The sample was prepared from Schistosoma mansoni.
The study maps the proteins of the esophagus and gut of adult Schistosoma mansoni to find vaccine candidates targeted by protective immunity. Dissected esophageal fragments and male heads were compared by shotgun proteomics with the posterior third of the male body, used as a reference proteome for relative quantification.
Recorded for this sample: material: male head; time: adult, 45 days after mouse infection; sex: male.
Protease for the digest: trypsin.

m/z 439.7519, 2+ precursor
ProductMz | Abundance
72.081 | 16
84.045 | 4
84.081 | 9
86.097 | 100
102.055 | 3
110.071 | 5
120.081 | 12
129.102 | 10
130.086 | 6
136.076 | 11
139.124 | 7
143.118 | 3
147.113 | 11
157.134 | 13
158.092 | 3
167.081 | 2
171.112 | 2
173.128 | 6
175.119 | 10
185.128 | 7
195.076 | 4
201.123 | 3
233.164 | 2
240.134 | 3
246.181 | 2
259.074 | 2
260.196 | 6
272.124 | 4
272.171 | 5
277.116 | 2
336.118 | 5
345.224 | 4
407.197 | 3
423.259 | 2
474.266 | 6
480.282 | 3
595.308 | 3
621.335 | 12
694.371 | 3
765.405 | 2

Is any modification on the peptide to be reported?
No, none to report.

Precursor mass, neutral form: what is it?
877.489 Da, which is the difference m/z − 1.00728 multiplied by 2.

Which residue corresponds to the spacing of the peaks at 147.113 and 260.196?
The interval measures 113.083 and matches leucine or isoleucine (L/I), residue mass 113.084.

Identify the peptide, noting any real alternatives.
LAVDGYIK [99%]

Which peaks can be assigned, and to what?
m/z 147.113: y1+
m/z 260.196: y2+
m/z 423.259: y3+
m/z 480.282: y4+
m/z 595.308: y5+
m/z 694.371: y6+
m/z 765.405: y7+
m/z 185.128: b2+
m/z 129.102: y1-H2O+
m/z 130.086: y1-NH3+
m/z 157.134: a2+
m/z 143.118: internal-AV-CO
m/z 171.112: internal-AV
m/z 272.124: internal-VDG
m/z 336.118: internal-DGY
m/z 72.081: immonium V
m/z 84.081: immonium K-NH3
m/z 86.097: immonium L/I
m/z 136.076: immonium Y

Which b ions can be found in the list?
b2.

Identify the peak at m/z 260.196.
Ion: y2+. m/z: 260.196. Corresponds to the last 2 residues (IK), charge 1+.